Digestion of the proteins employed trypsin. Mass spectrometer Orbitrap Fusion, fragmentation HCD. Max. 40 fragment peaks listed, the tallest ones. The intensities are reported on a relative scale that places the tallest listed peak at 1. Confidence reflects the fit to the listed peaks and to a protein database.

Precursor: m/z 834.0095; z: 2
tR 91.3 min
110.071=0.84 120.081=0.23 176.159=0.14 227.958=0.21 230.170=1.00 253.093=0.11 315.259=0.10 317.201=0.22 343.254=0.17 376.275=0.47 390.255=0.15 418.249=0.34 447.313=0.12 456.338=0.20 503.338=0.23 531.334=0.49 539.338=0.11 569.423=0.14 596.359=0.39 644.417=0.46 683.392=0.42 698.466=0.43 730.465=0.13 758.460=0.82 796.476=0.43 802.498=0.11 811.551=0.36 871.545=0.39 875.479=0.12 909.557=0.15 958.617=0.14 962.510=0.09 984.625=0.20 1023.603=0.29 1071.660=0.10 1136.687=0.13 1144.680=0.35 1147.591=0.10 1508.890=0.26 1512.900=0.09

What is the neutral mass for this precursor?
1666.004 Da, calculated as (m/z − 1.00728) × 2.

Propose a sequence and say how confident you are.
1. (+229.16)-STLLNILSGYK(+229.16), 99%

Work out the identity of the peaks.
230.170	tag ion
317.201	b1
376.275	y1
390.255	a2
418.249	b2
503.338	a3
531.334	b3
539.338	y2
596.359	y3
644.417	b4
683.392	y4
730.465	a5
758.460	b5
796.476	y5
871.545	b6
909.557	y6
984.625	b7
1023.603	y7
1071.660	b8
1136.687	y8